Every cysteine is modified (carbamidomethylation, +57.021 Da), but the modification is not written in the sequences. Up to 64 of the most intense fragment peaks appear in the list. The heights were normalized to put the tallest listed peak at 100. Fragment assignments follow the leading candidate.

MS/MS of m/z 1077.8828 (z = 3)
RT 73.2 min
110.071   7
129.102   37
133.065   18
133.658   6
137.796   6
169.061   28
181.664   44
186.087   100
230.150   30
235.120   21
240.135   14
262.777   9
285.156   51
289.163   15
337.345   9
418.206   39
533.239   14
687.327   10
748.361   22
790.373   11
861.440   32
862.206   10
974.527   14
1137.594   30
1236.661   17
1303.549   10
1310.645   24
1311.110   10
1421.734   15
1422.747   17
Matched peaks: 289.163: y3, 418.206: y4, 533.239: y5, 748.361: y7, 861.440: y8, 974.527: y9, 1137.594: y10, 1236.661: y11, 1421.734: y13, 186.087: b2, 285.156: b3, 169.061: b2-17, 230.150: internal-TK, 235.120: internal-PH, 110.071: immonium H, 1422.747: y13 13C
Suggested sequence: GQVVTKPGTTTPHTEFEGQVYILSKDEGGR
Chance of being right: 0.90
Mods: none | Elemental formula: C141H223N39O48 | Error: +1.8 ppm | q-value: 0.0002 | Protein's organism: Mycobacterium tuberculosis

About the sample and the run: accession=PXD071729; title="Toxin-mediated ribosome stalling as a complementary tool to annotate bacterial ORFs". The sample was obtained from Mycobacterium tuberculosis H37Rv. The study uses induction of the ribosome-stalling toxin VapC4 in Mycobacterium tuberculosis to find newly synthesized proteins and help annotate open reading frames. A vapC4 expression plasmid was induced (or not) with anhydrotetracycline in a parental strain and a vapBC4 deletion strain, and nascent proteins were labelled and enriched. The digesting enzyme was trypsin. The measurements were made on Orbitrap Eclipse.